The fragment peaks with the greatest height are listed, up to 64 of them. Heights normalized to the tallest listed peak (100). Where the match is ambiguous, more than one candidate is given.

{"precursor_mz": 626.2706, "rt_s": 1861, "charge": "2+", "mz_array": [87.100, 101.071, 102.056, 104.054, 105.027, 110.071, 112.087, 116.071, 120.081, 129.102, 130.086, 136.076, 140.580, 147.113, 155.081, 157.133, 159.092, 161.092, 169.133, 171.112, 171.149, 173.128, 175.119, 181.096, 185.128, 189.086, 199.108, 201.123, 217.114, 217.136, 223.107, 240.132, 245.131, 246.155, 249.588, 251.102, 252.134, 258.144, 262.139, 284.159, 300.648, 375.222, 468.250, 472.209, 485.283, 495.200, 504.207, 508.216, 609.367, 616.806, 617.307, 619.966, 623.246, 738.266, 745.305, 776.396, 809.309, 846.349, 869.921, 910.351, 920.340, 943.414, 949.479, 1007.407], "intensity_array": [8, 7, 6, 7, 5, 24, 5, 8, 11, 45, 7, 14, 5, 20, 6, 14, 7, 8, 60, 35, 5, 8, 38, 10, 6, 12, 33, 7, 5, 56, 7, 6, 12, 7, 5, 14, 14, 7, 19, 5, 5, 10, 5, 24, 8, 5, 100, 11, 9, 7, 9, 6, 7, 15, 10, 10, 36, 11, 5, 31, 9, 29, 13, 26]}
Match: LMPTADDDM[Oxidation]AR [0.99]
Calculated monoisotopic mass: 1250.5271 Da; Precursor error: -0.4 ppm; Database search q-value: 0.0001; Measured neutral mass: 1250.527 Da; Order taken from the database: L1-M2, D8-M9
Ion assignments:
104.054 M immonium
112.087 R-NH3 immonium
175.119 y1
217.136 a2
245.131 b2
246.155 y2
472.209 y9-CH4SO++
495.200 y9-H2O++
504.207 y9++
508.216 y4
623.246 y5
738.266 y6
745.305 y7-CH4SO
809.309 y7
910.351 y8
943.414 y9-CH4SO
1007.407 y9

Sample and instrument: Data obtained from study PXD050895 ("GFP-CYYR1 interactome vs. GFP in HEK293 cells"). The sample was prepared from Homo sapiens. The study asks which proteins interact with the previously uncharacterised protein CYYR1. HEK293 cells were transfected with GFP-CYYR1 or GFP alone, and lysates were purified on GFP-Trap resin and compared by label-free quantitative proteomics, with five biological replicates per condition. Conditions of this sample: strain: HEK293; material: cell lysate; extract: GFP-Trap affinity pull-down. Proteolytic enzyme: trypsin. Setup: Q Exactive HF-X, HCD.